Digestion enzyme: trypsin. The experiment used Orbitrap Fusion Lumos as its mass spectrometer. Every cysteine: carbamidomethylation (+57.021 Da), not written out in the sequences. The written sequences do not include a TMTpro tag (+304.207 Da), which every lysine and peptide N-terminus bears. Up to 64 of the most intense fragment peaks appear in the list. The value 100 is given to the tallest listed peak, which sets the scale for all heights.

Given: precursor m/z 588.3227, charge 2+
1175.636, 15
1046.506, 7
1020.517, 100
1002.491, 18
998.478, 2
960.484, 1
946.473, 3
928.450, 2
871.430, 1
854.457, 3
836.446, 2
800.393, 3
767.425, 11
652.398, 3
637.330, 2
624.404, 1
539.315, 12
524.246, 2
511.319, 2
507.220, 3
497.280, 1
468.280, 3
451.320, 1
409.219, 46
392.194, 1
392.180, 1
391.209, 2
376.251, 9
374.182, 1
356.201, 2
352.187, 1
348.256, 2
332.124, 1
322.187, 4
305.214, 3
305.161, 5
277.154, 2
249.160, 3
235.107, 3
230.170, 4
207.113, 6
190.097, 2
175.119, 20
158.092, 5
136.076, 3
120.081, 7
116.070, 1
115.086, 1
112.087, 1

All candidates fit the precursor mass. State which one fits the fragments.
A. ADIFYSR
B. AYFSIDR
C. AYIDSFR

Best fit: C
b and y ion matches: 3 for A, 5 for B and 11 for C.

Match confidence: 0.99
Explained peaks: 409.219: y(3), 175.119: y(1), 1175.636: prec, 539.315: b(2), 767.425: b(4), 376.251: b(1), 120.081: imm(F), 207.113: int(SF-CO), 305.161: y(2)-NH3, 158.092: y(1)-NH3, 322.187: y(2), 136.076: imm(Y), 854.457: b(5), 235.107: int(SF), 652.398: b(3), 305.214: tag ion, 800.393: y(6), 507.220: y(4)-NH3, 249.160: int(YI-CO), 524.246: y(4), 348.256: a(1), 836.446: b(5)-H2O, 391.209: y(3)-H2O, 511.319: a(2), 637.330: y(5), 277.154: int(YI), 392.194: y(3)-NH3, 392.180: int(YID), 112.087: imm(R-NH3), 624.404: a(3)